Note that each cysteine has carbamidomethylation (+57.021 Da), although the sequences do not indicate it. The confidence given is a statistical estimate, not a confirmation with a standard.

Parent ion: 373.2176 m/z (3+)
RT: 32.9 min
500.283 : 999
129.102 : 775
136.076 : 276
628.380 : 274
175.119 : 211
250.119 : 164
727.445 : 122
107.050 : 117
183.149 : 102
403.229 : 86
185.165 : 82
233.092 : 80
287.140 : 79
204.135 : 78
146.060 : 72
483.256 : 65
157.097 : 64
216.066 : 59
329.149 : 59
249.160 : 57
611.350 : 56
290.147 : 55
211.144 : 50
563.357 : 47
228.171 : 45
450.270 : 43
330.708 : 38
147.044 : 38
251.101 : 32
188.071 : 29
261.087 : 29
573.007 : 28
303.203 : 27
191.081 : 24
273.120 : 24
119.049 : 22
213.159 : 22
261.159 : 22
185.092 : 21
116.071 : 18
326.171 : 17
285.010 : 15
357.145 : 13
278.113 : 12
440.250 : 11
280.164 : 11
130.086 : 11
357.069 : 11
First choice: NYIVKPLDR
Confidence: very high
Formula: C51H84N14O14 | Calculated monoisotopic mass: 1116.6291 Da | Error: +1.6 ppm | Backbone bonds with an ion: 7 of 8 | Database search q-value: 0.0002
Labelled peaks:
y1	175.12
y2	290.15
y3	403.23
y4	500.28
y5	628.38
y6	727.45
b2	278.11
y2-NH3	273.12
y4-NH3	483.26
y5-NH3	611.35
b2-NH3	261.09
a2	250.12
PL-CO internal	183.15
IV-CO internal	185.17
PL internal	211.14
IV internal	213.16
VK internal	228.17
PLD internal	326.17
immonium Y	136.08

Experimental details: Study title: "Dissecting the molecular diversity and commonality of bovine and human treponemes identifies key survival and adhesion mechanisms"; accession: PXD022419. Experimental condition: organism: Treponema pedis; material: cell pellet. The enzyme used for digestion was trypsin. Tandem mass spectra were obtained on Q Exactive.